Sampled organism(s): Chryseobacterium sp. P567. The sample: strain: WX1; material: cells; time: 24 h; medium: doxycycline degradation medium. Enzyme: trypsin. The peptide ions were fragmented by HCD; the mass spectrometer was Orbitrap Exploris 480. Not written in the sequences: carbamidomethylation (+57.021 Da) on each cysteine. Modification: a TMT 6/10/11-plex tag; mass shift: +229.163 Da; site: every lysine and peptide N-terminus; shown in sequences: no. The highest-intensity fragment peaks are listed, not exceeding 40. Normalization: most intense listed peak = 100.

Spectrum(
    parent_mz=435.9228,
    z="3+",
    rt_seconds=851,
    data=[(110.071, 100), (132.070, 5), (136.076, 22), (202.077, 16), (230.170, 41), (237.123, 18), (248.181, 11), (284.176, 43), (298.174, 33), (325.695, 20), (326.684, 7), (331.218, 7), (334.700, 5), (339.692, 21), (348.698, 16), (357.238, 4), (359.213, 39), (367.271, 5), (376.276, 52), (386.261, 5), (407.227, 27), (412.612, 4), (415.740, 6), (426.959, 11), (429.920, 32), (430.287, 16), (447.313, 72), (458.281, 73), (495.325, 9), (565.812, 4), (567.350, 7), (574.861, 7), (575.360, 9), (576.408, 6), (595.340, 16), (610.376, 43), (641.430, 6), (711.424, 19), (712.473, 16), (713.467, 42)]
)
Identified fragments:
- Imm-H, 110.071
- Imm-Y, 136.076
- cleaved tag, 230.170
- b3++, 298.174
- a1+, 331.218
- b4-H2O++, 339.692
- b4++, 348.698
- b1+, 359.213
- y1+, 376.276
- y5-H2O++, 415.740
- precursor-H2O+++, 429.920
- a2+, 430.287
- y2+, 447.313
- b2+, 458.281
- a3+, 567.350
- b3+, 595.340
- y3+, 610.376
- y4+, 711.424
Rank 1: EVHTYAK 99%
Mods: only the fixed ones
Molecular formula: C54[13C]8H98N12[15N]2O16
Bonds covered: 6 of 6
Order not fixed by the main ion series: none